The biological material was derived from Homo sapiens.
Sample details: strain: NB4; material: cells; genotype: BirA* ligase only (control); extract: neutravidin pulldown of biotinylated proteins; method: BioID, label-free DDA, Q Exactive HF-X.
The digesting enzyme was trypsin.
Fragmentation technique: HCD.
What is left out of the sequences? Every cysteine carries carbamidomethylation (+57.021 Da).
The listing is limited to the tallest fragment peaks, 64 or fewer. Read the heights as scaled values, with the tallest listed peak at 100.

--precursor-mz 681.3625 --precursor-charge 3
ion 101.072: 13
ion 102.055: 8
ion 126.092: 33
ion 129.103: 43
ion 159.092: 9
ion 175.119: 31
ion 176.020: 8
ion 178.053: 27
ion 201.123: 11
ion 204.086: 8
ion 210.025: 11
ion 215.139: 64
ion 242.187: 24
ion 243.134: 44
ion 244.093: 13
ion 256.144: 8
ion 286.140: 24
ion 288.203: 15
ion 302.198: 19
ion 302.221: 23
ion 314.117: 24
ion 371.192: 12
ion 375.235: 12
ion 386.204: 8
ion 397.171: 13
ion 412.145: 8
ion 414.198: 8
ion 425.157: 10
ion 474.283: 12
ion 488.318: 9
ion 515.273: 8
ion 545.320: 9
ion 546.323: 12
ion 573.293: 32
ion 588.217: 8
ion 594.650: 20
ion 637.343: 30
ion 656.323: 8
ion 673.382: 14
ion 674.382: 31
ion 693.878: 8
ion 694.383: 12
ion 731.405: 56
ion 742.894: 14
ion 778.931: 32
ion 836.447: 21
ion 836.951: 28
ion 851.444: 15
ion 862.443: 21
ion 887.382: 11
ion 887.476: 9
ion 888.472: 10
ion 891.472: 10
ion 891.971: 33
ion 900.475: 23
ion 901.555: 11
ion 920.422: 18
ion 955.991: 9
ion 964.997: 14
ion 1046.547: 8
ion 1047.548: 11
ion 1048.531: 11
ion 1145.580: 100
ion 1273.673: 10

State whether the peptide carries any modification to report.
None.

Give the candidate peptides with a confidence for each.
1. LEQDGIIKPWMGGEISLR: 0.99

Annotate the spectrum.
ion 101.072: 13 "imm(Q)"
ion 102.055: 8 "imm(E)"
ion 126.092: 33 "?"
ion 129.103: 43 "?"
ion 159.092: 9 "imm(W)"
ion 175.119: 31 "y1"
ion 176.020: 8 "?"
ion 178.053: 27 "?"
ion 201.123: 11 "internal IS"
ion 204.086: 8 "?"
ion 210.025: 11 "?"
ion 215.139: 64 "a2"
ion 242.187: 24 "internal IK"
ion 243.134: 44 "b2"
ion 244.093: 13 "internal QD"
ion 256.144: 8 "?"
ion 286.140: 24 "internal DGI"
ion 288.203: 15 "y2"
ion 302.198: 19 "?"
ion 302.221: 23 "?"
ion 314.117: 24 "?"
ion 371.192: 12 "b3"
ion 375.235: 12 "y3"
ion 386.204: 8 "?"
ion 397.171: 13 "?"
ion 412.145: 8 "?"
ion 414.198: 8 "internal QDGI"
ion 425.157: 10 "?"
ion 474.283: 12 "?"
ion 488.318: 9 "y4"
ion 515.273: 8 "?"
ion 545.320: 9 "?"
ion 546.323: 12 "?"
ion 573.293: 32 "y10(2+)"
ion 588.217: 8 "?"
ion 594.650: 20 "?"
ion 637.343: 30 "y11(2+)"
ion 656.323: 8 "b6"
ion 673.382: 14 "?"
ion 674.382: 31 "y6"
ion 693.878: 8 "y12(2+)"
ion 694.383: 12 "y12(2+) M+1"
ion 731.405: 56 "y7"
ion 742.894: 14 "?"
ion 778.931: 32 "y14(2+)"
ion 836.447: 21 "y15(2+)"
ion 836.951: 28 "y15(2+) M+1"
ion 851.444: 15 "?"
ion 862.443: 21 "y8"
ion 887.382: 11 "?"
ion 887.476: 9 "?"
ion 888.472: 10 "?"
ion 891.472: 10 "y16-H2O(2+)"
ion 891.971: 33 "y16-NH3(2+)"
ion 900.475: 23 "y16(2+)"
ion 901.555: 11 "?"
ion 920.422: 18 "?"
ion 955.991: 9 "y17-H2O(2+)"
ion 964.997: 14 "y17(2+)"
ion 1046.547: 8 "?"
ion 1047.548: 11 "?"
ion 1048.531: 11 "y9"
ion 1145.580: 100 "y10"
ion 1273.673: 10 "y11"

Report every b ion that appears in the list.
b2, b3 and b6.

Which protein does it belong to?
Bifunctional ligase/repressor BirA (birA, P06709, Escherichia coli), residues 300 to 317.